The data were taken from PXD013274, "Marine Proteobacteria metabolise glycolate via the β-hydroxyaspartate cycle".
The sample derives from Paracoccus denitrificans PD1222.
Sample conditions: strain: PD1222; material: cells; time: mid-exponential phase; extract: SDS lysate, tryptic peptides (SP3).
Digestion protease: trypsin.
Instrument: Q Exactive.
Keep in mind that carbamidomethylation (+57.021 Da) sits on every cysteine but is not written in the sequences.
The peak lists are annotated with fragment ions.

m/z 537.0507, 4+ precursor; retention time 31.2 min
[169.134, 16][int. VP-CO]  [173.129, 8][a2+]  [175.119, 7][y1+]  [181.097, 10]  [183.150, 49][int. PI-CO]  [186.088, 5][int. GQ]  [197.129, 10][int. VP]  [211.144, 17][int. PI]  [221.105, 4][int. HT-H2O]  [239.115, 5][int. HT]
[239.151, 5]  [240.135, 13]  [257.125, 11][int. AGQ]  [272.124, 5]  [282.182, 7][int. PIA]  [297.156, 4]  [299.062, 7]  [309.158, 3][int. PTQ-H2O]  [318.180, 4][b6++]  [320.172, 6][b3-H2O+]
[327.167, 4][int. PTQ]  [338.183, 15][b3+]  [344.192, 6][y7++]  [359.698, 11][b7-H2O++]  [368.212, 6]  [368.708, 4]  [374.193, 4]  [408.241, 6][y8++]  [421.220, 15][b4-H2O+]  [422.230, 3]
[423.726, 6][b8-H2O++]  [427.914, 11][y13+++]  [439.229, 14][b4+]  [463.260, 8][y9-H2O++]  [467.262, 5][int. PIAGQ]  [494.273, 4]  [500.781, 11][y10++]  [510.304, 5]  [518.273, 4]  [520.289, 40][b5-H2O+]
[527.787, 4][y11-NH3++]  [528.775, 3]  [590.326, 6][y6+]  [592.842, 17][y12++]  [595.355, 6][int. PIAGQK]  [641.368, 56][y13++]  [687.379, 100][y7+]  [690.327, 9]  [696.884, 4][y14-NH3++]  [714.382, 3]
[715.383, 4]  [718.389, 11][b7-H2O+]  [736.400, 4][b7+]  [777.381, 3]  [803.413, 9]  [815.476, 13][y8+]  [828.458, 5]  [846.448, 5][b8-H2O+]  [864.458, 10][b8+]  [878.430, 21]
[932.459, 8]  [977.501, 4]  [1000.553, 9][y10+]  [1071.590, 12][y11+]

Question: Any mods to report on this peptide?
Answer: No, nothing to report.

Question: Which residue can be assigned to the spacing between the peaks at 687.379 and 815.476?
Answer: The distance between the peaks is 128.097, which fits the residue mass of lysine (K), 128.095.

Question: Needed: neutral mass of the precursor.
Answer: Result 2144.174 Da; calc: (m/z − 1.00728) × 4.

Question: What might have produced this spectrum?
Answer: TVHTVPTQPIAGQKPGTSGLR (confident)
Further peaks fit a co-eluting peptide: AAEIDDELAK [z=2] - b3+ = 272.124, y6+ = 690.327, y7+ = 803.413, y8+ = 932.459